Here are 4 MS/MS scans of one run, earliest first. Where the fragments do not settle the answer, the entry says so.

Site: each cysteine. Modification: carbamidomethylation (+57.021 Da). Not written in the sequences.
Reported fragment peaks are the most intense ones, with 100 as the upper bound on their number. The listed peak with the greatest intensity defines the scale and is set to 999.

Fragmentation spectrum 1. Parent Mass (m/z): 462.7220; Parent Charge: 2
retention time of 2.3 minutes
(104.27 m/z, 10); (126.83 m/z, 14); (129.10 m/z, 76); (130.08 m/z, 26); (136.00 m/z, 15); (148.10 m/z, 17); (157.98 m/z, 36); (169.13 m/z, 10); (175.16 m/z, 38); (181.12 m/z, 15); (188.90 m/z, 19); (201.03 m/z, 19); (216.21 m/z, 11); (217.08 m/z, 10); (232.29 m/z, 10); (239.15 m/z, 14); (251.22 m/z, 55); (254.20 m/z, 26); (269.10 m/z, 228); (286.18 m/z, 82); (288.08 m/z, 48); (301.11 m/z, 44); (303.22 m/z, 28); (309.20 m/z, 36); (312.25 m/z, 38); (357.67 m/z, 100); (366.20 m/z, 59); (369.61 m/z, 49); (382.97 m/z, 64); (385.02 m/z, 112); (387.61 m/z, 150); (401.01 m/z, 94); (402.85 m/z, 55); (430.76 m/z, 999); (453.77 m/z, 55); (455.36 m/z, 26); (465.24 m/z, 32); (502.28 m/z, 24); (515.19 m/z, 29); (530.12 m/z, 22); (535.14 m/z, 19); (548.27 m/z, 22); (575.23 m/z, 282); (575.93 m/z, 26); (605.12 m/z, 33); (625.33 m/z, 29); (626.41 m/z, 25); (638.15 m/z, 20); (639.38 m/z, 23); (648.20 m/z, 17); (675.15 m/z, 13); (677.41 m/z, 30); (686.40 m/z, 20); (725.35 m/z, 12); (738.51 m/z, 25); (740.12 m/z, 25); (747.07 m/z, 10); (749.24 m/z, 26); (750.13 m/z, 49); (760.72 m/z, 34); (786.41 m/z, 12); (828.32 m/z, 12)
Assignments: none
Top hit: not identified

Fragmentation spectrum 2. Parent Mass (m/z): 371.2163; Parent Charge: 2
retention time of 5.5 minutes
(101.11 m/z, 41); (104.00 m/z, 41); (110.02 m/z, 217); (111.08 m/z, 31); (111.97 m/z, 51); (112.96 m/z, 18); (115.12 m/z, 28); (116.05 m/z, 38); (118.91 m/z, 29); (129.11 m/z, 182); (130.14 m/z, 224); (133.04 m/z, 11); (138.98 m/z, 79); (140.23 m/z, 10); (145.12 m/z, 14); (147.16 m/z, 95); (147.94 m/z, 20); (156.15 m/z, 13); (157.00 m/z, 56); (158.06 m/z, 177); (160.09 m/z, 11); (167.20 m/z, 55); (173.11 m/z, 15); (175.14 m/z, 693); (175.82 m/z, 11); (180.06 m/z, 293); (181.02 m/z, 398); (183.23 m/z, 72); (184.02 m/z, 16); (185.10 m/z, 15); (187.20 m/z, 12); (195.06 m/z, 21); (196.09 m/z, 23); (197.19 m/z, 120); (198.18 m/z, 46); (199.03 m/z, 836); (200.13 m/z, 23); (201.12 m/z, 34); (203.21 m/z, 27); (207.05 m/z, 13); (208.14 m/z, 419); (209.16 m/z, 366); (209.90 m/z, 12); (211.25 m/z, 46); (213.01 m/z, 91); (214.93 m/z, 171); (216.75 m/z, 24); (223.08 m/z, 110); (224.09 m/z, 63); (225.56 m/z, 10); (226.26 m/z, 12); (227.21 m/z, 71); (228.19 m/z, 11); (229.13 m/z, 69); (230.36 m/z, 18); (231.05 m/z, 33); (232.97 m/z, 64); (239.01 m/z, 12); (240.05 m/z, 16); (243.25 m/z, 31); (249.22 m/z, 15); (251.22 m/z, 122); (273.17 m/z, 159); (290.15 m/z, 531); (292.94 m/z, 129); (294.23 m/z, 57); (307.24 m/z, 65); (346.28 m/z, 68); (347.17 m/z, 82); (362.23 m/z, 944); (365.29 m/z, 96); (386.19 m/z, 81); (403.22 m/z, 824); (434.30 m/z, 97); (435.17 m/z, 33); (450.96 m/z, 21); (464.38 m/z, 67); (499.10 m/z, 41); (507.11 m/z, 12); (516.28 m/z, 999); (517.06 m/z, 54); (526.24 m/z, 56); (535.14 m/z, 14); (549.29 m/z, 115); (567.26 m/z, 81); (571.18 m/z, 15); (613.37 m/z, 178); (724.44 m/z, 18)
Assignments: none
Top hit: none found

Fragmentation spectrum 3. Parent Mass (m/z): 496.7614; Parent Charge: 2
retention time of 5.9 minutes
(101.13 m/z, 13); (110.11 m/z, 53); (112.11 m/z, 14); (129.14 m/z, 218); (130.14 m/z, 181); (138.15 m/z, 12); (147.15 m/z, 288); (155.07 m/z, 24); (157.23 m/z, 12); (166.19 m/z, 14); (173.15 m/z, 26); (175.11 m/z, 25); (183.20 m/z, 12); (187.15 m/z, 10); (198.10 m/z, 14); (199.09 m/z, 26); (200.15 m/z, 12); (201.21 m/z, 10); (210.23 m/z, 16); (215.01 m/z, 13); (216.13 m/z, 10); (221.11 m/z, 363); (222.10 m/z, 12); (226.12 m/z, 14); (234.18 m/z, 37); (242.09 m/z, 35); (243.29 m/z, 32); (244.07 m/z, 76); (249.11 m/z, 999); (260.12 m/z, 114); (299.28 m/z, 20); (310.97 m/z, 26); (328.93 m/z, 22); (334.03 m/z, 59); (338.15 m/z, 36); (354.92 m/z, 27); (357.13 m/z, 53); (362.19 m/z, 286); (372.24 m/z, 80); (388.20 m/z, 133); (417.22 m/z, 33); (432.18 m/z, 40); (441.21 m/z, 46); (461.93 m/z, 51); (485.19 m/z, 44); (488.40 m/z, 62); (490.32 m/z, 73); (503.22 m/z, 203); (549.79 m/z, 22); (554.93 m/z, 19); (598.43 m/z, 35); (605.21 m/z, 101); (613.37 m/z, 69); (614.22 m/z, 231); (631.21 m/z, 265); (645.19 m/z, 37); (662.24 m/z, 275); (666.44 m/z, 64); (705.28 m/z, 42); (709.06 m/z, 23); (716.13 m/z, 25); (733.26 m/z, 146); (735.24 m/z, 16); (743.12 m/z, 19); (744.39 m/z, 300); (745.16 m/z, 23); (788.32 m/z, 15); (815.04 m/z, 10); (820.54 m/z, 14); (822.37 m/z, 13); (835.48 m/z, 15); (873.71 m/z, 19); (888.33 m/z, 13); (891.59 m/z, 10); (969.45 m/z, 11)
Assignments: b2 = 249.11, a2 = 221.11, y6 = 744.39, b3 = 362.19, y5 = 631.21, y5-NH3 = 614.22, y4 = 503.22, b4 = 490.32, y5-H2O = 613.37, y3-NH3 = 357.13, y4-H2O = 485.19, y1 = 175.11
Top hit: TFLQEQAR (likely, 75%)

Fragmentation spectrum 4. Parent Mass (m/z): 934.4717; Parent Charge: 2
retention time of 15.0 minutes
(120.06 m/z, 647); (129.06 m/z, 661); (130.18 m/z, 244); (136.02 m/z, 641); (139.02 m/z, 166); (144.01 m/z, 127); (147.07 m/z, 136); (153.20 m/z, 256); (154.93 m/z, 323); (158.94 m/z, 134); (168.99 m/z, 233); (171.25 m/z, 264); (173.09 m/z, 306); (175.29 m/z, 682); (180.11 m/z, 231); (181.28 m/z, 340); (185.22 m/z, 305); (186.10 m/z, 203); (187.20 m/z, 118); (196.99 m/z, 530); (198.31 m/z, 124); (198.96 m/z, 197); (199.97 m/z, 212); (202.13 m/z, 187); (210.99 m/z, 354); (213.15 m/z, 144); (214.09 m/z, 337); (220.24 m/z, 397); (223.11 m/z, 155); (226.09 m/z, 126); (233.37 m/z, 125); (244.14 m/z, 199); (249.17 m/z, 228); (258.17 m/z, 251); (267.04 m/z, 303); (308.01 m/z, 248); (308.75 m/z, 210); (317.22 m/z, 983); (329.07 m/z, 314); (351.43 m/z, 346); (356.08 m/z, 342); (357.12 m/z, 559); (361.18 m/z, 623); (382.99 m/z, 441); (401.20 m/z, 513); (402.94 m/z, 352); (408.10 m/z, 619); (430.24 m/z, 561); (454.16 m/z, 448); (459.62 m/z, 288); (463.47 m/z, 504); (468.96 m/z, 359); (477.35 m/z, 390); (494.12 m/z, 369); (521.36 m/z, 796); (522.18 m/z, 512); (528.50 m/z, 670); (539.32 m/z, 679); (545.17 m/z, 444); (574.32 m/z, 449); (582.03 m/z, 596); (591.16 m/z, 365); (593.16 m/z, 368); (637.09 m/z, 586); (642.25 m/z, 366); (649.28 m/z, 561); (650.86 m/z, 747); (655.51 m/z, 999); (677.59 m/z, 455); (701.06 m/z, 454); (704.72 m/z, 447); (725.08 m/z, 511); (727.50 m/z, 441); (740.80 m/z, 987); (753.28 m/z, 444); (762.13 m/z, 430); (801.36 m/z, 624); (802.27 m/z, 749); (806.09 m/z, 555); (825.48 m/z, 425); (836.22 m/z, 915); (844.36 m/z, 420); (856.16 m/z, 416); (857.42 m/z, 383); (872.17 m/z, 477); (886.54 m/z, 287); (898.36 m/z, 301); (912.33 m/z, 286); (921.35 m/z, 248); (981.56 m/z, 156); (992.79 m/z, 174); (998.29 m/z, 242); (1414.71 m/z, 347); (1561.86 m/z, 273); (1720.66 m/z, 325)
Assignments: none
Top hit: no confident match

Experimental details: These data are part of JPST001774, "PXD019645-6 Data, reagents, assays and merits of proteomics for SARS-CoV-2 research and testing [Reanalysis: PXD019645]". Digestion enzyme: trypsin. Run on Orbitrap Fusion Lumos. Fragments were measured at unit resolution, so match them within 0.5 m/z.